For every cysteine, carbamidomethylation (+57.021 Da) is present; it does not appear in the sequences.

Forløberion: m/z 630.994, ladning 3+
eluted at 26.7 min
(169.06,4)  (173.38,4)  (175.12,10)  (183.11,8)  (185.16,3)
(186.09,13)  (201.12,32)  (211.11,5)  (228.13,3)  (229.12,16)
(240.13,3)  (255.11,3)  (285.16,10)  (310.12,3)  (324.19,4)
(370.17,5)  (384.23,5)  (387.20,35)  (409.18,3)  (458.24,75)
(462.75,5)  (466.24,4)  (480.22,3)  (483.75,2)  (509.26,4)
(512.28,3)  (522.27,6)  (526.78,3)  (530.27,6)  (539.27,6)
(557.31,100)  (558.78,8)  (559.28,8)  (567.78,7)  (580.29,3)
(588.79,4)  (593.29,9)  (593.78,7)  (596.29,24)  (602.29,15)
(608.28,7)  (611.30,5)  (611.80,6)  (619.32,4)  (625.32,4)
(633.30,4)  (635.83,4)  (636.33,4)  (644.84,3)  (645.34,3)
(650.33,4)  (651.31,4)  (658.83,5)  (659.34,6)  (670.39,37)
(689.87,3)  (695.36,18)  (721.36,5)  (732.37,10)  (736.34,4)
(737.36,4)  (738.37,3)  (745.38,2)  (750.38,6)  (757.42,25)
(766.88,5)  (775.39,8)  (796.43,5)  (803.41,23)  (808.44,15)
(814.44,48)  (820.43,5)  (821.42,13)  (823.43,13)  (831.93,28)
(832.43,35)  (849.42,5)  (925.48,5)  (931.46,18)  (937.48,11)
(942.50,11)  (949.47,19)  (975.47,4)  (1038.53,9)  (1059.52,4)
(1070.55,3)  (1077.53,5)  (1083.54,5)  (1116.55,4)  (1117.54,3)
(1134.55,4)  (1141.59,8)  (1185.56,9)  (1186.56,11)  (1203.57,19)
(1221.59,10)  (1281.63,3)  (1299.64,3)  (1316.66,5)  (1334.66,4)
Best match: EVLGDHVAQQGSLVAPDR, firm, 99%
Modifications: none
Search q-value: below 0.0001
Annotation: 175.12 (y(1)), 186.09 (internal-QG), 201.12 (a(2)), 211.11 (b(2)-H2O), 229.12 (b(2)), 310.12 (internal-GDH), 324.19 (b(3)-H2O), 370.17 (y(3)-NH3), 387.20 (y(3)), 409.18 (internal-GDHV), 458.24 (y(4)), 462.75 (y(9)-H2O^2), 466.24 (b(9)-H2O^2), 526.78 (y(10)-H2O^2), 530.27 (b(10)-H2O^2), 539.27 (b(10)^2), 557.31 (y(5)), 558.78 (b(11)-H2O^2), 567.78 (b(11)^2), 602.29 (b(12)-H2O^2), 625.32 (precursor-NH3^3), 633.30 (b(6)-H2O), 651.31 (b(6)), 658.83 (b(13)-H2O^2), 659.34 (b(13)-H2O^2+i), 670.39 (y(6)), 732.37 (b(7)-H2O), 738.37 (y(14)-NH3^2), 750.38 (b(7)), 757.42 (y(7)), 766.88 (y(15)-NH3^2), 775.39 (y(15)^2), 796.43 (y(8)-H2O), 803.41 (b(8)-H2O), 814.44 (y(8)), 821.42 (b(8)), 823.43 (y(16)-NH3^2), 831.93 (y(16)^2), 832.43 (y(16)^2+i), 925.48 (y(9)-NH3), 931.46 (b(9)-H2O), 942.50 (y(9)), 949.47 (b(9)), 1059.52 (b(10)-H2O), 1070.55 (y(10)), 1077.53 (b(10)), 1116.55 (b(11)-H2O), 1117.54 (b(11)-NH3), 1134.55 (b(11)), 1141.59 (y(11)), 1203.57 (b(12)-H2O), 1221.59 (b(12)), 1316.66 (b(13)-H2O), 1334.66 (b(13))

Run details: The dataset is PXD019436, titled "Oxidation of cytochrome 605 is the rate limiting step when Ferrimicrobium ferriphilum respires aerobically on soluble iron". The origin of the sample is Ferrimicrobium acidiphilum DSM 19497. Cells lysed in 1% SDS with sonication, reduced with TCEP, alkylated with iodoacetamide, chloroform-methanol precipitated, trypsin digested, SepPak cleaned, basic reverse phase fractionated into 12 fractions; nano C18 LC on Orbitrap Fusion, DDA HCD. Experimental condition: strain: DSM 19497; material: cells. Proteins were cut into peptides with trypsin. The measurements used Orbitrap Fusion as the mass spectrometer and HCD for fragmentation.